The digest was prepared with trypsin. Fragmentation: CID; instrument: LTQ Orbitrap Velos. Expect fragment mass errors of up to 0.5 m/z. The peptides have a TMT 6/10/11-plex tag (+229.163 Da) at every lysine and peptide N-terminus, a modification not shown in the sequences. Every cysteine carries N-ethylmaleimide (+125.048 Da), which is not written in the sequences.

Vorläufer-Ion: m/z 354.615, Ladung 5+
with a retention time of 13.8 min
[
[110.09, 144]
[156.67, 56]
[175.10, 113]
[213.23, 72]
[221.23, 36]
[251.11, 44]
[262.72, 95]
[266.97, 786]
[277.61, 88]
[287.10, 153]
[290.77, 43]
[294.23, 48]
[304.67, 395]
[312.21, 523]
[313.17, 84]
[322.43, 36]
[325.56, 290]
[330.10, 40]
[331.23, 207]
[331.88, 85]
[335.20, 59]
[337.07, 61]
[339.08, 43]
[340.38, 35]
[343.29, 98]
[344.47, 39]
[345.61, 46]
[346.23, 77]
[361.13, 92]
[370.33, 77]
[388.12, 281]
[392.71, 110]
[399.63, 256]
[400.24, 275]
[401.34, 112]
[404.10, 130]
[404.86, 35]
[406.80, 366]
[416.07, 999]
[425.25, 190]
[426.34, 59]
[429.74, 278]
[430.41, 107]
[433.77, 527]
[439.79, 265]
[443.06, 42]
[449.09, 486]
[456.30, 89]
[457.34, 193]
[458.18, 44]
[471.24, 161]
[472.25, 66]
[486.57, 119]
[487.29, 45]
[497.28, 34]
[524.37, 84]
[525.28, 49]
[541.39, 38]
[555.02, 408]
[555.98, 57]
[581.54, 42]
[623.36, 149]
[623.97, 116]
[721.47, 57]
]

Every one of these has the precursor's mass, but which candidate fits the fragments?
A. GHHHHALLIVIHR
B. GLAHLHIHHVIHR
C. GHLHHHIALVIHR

Candidate B, GLAHLHIHHVIHR. The b and y ion matches total 14 for A, 29 for B and 12 for C.

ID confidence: confident, 99%
Identified fragments:
ion	m/z
b9+++	416.07
y6+++	266.97
y10+++	433.77
y2	312.21
b10+++	449.09
b8++	555.02
b4++ or y7+++	304.67
y9+++	388.12
b6++	429.74
b2	400.24
y6++	399.63
y5++	331.23
y3	425.25
b3	471.24
b1 or b6+++	287.10
b9++	623.36
H immonium	110.09
b7++ or b11+++	486.57
y1	175.10
y4++	262.72
b5++	361.13
y7++	456.30
y4	524.37
y3++	213.23
b3 13C	472.25
y3 13C	426.34
b5	721.47
y2++	156.67
y2-H2O	294.23
y9++	581.54